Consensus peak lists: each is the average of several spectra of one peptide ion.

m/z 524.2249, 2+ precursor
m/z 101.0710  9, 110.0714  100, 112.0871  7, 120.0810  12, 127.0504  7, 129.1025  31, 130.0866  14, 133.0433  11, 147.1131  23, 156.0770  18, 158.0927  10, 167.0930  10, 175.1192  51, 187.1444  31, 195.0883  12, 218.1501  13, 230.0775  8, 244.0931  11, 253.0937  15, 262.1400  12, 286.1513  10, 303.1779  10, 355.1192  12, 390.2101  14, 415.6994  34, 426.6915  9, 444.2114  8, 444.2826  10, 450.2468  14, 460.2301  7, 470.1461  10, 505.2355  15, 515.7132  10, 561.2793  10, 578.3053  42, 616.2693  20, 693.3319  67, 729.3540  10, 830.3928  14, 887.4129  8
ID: C[+57.0215]GHDQFQR (secure)
Modified residues: carbamidomethylation on C1 | Theoretical neutral mass: 1046.4352 Da | Backbone bonds with an ion: 7 of 7 | Residues whose order the peaks leave open: none
Interpreted peaks: 101.07 = immonium Q | 110.07 = immonium H | 112.09 = immonium R-NH3 | 120.08 = immonium F | 133.04 = a_1 | 158.09 = y_1-NH3 | 167.09 = GH-CO internal | 175.12 = y_1 | 195.09 = GH internal | 244.09 = DQ internal | 253.09 = HD internal | 286.15 = y_2-NH3 | 303.18 = y_2 | 355.12 = b_3 | 415.70 = y_6++ | 444.21 = y_7++ | 450.25 = y_3 | 470.15 = b_4 | 515.71 = parent-NH3++ | 561.28 = y_4-NH3 | 578.31 = y_4 | 693.33 = y_5 | 830.39 = y_6 | 887.41 = y_7

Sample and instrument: The origin of the sample is Escherichia coli. Fragmentation = HCD.